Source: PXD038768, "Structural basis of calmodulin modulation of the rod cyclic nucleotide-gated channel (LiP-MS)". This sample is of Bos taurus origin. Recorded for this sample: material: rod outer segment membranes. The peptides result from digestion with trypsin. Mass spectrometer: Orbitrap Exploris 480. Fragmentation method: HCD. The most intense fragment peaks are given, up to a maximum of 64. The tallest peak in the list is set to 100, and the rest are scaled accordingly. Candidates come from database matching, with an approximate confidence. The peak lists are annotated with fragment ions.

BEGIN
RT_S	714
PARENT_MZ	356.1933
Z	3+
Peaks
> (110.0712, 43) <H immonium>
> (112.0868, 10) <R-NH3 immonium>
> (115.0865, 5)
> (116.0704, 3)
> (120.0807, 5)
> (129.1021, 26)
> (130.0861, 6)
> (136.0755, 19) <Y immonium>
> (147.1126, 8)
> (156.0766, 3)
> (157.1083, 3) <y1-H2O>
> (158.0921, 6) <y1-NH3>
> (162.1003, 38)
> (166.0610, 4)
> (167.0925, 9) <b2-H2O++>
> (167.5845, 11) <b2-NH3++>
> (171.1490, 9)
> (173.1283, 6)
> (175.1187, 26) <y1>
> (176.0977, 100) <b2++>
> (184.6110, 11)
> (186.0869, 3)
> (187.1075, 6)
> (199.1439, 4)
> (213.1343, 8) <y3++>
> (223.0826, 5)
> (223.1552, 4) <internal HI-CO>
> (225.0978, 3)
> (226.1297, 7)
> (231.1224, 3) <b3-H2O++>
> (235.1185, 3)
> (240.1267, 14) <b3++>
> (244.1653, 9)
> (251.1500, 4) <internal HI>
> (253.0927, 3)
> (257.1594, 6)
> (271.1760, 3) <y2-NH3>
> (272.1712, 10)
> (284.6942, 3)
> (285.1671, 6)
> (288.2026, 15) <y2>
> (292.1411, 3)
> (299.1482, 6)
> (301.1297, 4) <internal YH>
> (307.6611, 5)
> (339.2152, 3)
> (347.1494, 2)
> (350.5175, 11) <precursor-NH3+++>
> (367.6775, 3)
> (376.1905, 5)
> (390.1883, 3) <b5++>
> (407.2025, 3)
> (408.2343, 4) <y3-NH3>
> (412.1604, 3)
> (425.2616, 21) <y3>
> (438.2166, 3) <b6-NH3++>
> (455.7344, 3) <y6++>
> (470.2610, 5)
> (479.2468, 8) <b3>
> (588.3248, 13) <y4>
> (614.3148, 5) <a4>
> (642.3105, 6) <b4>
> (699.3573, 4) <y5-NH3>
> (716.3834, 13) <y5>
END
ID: RH[+57.0215]QYHIR (80%) or [+57.0215]-RHQYHIR (10%)
Too few site-determining ions to place the modification firmly.
Protein: Glutamine synthetase (GLUL, P15103)
Organism: Bos taurus
Precursor neutral mass: 1065.558 Da